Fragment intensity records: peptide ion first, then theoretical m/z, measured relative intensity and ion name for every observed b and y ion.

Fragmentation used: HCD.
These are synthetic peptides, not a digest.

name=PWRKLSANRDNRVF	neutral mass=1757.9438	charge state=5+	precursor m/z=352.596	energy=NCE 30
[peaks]
166.086  100 [y(1)] / 220.624  5 [b(3)^2] / 256.822  2 [b(6)^3] / 284.139  9 [b(2)] / 284.671  17 [b(4)^2] / 341.213  21 [b(5)^2] / 370.549  5 [b(9)^3] / 384.729  14 [b(6)^2]
403.717  25 [y(6)^2] / 408.891  17 [b(10)^3] / 420.248  10 [b(7)^2] / 421.256  15 [y(3)] / 440.240  8 [b(3)] / 446.906  26 [b(11)^3] / 460.738  72 [y(7)^2] / 492.611  8 [y(12)^3]
496.257  43 [y(8)^2] / 498.939  15 [b(12)^3] / 535.299  26 [y(4)] / 539.773  47 [y(9)^2] / 568.335  11 [b(4)] / 596.315  6 [y(10)^2] / 612.833  9 [b(10)^2] / 650.326  7 [y(5)]
669.855  8 [b(11)^2]
//

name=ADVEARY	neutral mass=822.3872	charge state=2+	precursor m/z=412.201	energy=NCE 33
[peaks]
182.081  7 [y(1)] / 187.071  24 [b(2)] / 286.140  3 [b(3)] / 319.169  1 [y(5)^2] / 338.182  8 [y(2)] / 409.219  74 [y(3)] / 538.262  100 [y(4)] / 637.330  61 [y(5)]
752.357  32 [y(6)]
//

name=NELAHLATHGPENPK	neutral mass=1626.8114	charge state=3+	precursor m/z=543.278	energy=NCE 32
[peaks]
147.113  7 [y(1)] / 244.093  77 [b(2)] / 244.166  43 [y(2)] / 283.140  1 [b(5)^2] / 292.656  4 [y(5)^2] / 321.166  5 [y(6)^2] / 357.177  30 [b(3)] / 358.208  12 [y(3)]
389.696  30 [y(7)^2] / 428.214  8 [b(4)] / 440.220  6 [y(8)^2] / 475.738  11 [y(9)^2] / 487.251  3 [y(4)] / 494.254  6 [b(9)^2] / 522.765  5 [b(10)^2] / 532.280  39 [y(10)^2]
565.273  7 [b(5)] / 571.291  6 [b(11)^2] / 584.304  33 [y(5)] / 600.810  80 [y(11)^2] / 635.812  6 [b(12)^2] / 636.328  87 [y(12)^2] / 641.325  100 [y(6)] / 678.357  8 [b(6)]
692.870  89 [y(13)^2] / 741.360  1 [b(14)^2] / 749.394  6 [b(7)] / 757.392  15 [y(14)^2] / 778.384  22 [y(7)] / 850.442  8 [b(8)] / 879.432  22 [y(8)] / 950.469  40 [y(9)]
1063.553  24 [y(10)] / 1141.575  6 [b(11)] / 1200.612  2 [y(11)]
//

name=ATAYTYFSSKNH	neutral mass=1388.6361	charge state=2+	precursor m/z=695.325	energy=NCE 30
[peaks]
156.077  52 [y(1)] / 173.092  44 [b(2)] / 244.129  22 [b(3)] / 270.120  33 [y(2)] / 398.215  13 [y(3)] / 407.193  22 [b(4)] / 485.247  24 [y(4)] / 492.233  19 [y(8)^2]
508.240  19 [b(5)] / 572.279  63 [y(5)] / 573.764  40 [y(9)^2] / 609.283  36 [y(10)^2] / 719.347  100 [y(6)] / 882.410  84 [y(7)] / 983.458  87 [y(8)] / 1146.521  32 [y(9)]
1217.559  24 [y(10)]
//

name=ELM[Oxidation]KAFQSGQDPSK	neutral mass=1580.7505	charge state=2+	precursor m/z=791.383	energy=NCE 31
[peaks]
147.113  13 [y(1)] / 234.145  9 [y(2)] / 243.134  7 [b(2)] / 331.198  100 [y(3)] / 390.169  9 [b(3)] / 446.225  11 [y(4)] / 518.264  2 [b(4)] / 589.301  11 [b(5)]
596.801  11 [y(11)^2] / 631.305  13 [y(6)] / 670.319  25 [y(12)^2] / 718.337  33 [y(7)] / 726.861  10 [y(13)^2] / 736.370  8 [b(6)] / 846.395  20 [y(8)] / 864.428  3 [b(7)]
993.464  49 [y(9)] / 1064.501  55 [y(10)] / 1136.541  2 [b(10)] / 1192.596  22 [y(11)] / 1251.567  23 [b(11)] / 1339.631  6 [y(12)]
//

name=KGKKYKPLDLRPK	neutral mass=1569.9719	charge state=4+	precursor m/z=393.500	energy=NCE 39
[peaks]
147.113  25 [y(1)] / 186.124  43 [b(2)] / 244.166  50 [y(2)] / 257.179  100 [y(4)^2] / 303.192  4 [b(5)^2] / 314.219  32 [b(3)] / 367.240  7 [b(6)^2] / 371.235  4 [y(6)^2]
400.267  54 [y(3)] / 419.761  25 [y(7)^2] / 442.314  4 [b(4)] / 483.808  4 [y(8)^2] / 513.351  100 [y(4)] / 605.377  18 [b(5)] / 628.378  68 [y(5)] / 629.388  25 [y(10)^2]
733.472  4 [b(6)] / 741.462  36 [y(6)] / 838.515  36 [y(7)]
//

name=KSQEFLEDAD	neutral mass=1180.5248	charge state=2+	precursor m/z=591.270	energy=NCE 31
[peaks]
134.045  46 [y(1)] / 205.082  47 [y(2)] / 216.134  4 [b(2)] / 310.656  4 [b(5)^2] / 320.109  12 [y(3)] / 344.193  11 [b(3)] / 367.198  7 [b(6)^2] / 431.719  7 [b(7)^2]
449.151  7 [y(4)] / 473.235  23 [b(4)] / 489.232  7 [b(8)^2] / 562.235  4 [y(5)] / 620.304  48 [b(5)] / 709.304  2 [y(6)] / 733.388  67 [b(6)] / 862.430  33 [b(7)]
977.457  100 [b(8)] / 1048.495  12 [b(9)]
//

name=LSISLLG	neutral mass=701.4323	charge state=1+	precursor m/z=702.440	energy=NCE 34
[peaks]
189.123  35 [y(2)] / 201.123  100 [b(2)] / 302.207  4 [y(3)] / 314.207  73 [b(3)] / 389.239  6 [y(4)] / 401.239  73 [b(4)] / 514.324  33 [b(5)]
//

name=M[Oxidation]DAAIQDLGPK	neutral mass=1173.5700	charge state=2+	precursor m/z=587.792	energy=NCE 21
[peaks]
244.166  6 [y(2)] / 263.070  71 [b(2)] / 301.187  20 [y(3)] / 334.107  80 [b(3)] / 385.724  2 [y(7)^2] / 405.144  66 [b(4)] / 414.271  16 [y(4)] / 456.761  3 [y(9)^2]
518.228  35 [b(5)] / 529.298  19 [y(5)] / 646.286  5 [b(6)] / 657.357  89 [y(6)] / 761.313  9 [b(7)] / 770.441  92 [y(7)] / 841.478  100 [y(8)] / 874.398  8 [b(8)]
912.515  50 [y(9)] / 931.419  4 [b(9)] / 1027.542  11 [y(10)]
//

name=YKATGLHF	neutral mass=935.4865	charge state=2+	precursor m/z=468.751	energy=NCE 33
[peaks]
166.086  16 [y(1)] / 292.166  16 [b(2)] / 303.145  73 [y(2)] / 363.203  8 [b(3)] / 386.211  4 [b(7)^2] / 387.219  22 [y(7)^2] / 416.229  9 [y(3)] / 473.251  12 [y(4)]
574.298  24 [y(5)] / 634.356  9 [b(6)] / 645.336  100 [y(6)] / 771.415  5 [b(7)] / 773.430  17 [y(7)]
//

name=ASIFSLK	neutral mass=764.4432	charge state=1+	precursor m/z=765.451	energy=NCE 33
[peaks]
147.113  33 [y(1)] / 159.076  5 [b(2)] / 260.197  44 [y(2)] / 272.160  32 [b(3)] / 347.229  100 [y(3)] / 419.229  18 [b(4)] / 494.297  90 [y(4)] / 506.261  23 [b(5)]
607.381  21 [y(5)] / 619.345  3 [b(6)] / 694.413  9 [y(6)]
//

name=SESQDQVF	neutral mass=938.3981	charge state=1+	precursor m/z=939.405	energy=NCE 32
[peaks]
166.086  23 [y(1)] / 217.082  100 [b(2)] / 265.155  8 [y(2)] / 304.114  35 [b(3)] / 432.173  21 [b(4)] / 547.199  87 [b(5)] / 675.258  35 [b(6)] / 774.326  24 [b(7)]
//

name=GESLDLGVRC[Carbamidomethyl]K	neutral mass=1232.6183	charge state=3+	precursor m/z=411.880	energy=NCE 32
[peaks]
147.113  8 [y(1)] / 187.071  41 [b(2)] / 274.103  3 [b(3)] / 281.660  1 [y(4)^2] / 307.143  7 [y(2)] / 310.171  20 [y(5)^2] / 366.713  54 [y(6)^2] / 424.226  50 [y(7)^2]
463.245  15 [y(3)] / 464.248  2 [b(9)^2] / 480.768  18 [y(8)^2] / 524.284  26 [y(9)^2] / 562.313  14 [y(4)] / 619.334  100 [y(5)] / 732.419  44 [y(6)] / 847.445  64 [y(7)]
//

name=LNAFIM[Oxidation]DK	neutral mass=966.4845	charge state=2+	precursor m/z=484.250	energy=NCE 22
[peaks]
147.113  2 [y(1)] / 228.134  64 [b(2)] / 262.140  4 [y(2)] / 299.171  22 [b(3)] / 335.167  1 [y(5)^2] / 370.686  4 [y(6)^2] / 409.175  15 [y(3)] / 427.707  8 [y(7)^2]
446.240  4 [b(4)] / 522.259  53 [y(4)] / 559.324  1 [b(5)] / 669.328  42 [y(5)] / 740.365  100 [y(6)] / 854.408  35 [y(7)]
//